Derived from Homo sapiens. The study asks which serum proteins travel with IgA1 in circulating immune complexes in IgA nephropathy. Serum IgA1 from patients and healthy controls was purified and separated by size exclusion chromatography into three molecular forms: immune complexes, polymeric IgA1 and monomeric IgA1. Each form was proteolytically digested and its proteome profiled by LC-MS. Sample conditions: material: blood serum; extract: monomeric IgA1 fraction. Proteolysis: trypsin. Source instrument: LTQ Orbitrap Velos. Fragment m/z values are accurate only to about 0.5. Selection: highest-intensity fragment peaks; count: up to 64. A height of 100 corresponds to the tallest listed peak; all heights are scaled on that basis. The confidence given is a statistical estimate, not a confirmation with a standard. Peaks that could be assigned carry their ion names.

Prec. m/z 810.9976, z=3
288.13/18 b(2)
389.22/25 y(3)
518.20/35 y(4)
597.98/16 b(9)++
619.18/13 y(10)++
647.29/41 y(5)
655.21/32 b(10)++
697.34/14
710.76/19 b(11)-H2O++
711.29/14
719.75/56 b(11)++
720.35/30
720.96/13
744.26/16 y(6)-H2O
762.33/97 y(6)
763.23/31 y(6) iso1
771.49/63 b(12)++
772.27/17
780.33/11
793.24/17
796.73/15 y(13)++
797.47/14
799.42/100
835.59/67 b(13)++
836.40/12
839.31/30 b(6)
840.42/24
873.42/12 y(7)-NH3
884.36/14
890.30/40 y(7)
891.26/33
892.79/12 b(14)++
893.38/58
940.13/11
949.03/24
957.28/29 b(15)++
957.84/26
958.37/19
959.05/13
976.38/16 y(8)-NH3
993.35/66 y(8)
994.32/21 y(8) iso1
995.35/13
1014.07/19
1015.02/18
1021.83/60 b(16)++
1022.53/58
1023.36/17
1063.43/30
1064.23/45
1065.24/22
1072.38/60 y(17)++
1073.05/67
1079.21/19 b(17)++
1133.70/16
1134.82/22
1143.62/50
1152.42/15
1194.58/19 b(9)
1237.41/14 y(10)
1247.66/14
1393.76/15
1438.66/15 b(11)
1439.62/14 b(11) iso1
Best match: TWVEHWPEEDECQDEENQK
Est. probability: 0.99
Could also be: none
Modified residues: none | Theoretical neutral mass: 2429.9706 Da | Bond coverage: 11 of 18 | Protein match: Complement C3 (C3, P01024) | Residues: 1626-1644 | Organism: Homo sapiens | Measured neutral mass: 2429.971 Da | Cleavage: one end was not made by the enzyme